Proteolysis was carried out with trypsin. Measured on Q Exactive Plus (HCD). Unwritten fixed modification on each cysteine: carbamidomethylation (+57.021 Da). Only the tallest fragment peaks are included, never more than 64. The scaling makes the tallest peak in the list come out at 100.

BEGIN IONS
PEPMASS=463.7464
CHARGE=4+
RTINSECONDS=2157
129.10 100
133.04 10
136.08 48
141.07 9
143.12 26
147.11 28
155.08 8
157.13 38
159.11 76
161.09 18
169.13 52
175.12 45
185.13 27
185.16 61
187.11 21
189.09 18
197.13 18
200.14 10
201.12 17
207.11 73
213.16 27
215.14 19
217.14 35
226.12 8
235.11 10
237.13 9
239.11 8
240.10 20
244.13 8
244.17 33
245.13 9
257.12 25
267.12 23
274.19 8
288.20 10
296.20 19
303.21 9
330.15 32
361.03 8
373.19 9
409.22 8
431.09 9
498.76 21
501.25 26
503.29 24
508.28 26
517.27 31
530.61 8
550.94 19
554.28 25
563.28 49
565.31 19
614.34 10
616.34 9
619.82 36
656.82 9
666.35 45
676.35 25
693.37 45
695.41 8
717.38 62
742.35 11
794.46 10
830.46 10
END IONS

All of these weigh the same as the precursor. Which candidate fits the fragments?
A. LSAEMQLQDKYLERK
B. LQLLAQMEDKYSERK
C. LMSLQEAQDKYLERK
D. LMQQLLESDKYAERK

It's D: LMQQLLESDKYAERK.

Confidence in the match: high
Ions assigned:
m/z 129.10: y(1)-H2O
m/z 136.08: immonium Y
m/z 147.11: y(1)
m/z 217.14: a(2)
m/z 245.13: b(2)
m/z 303.21: y(2)
m/z 373.19: b(3)
m/z 498.76: y(8) 2+
m/z 501.25: b(4)
m/z 503.29: y(4)
m/z 554.28: y(9)-H2O 2+
m/z 563.28: y(9) 2+
m/z 614.34: b(5)
m/z 619.82: y(10) 2+
m/z 666.35: y(5)
m/z 794.46: y(6)